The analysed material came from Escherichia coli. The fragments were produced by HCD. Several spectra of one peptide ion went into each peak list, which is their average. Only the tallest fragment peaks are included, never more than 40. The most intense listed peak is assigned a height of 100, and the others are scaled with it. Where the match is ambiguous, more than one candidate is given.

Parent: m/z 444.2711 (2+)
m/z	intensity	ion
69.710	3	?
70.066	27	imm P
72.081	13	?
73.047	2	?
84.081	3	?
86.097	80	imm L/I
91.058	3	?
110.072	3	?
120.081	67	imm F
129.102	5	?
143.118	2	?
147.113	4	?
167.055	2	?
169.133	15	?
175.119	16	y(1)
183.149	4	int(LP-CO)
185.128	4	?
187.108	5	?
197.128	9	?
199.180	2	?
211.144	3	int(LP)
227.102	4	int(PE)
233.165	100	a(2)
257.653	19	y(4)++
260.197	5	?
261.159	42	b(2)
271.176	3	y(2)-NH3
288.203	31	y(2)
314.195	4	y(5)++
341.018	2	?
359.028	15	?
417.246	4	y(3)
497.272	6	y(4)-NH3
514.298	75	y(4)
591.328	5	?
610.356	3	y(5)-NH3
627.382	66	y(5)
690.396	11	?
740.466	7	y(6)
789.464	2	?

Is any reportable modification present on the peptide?
Nope.

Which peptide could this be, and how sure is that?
{"FILPELR": "99%"}

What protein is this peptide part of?
Uncharacterized protein YbhP (ybhP, P0AAW1), residues 28 to 34.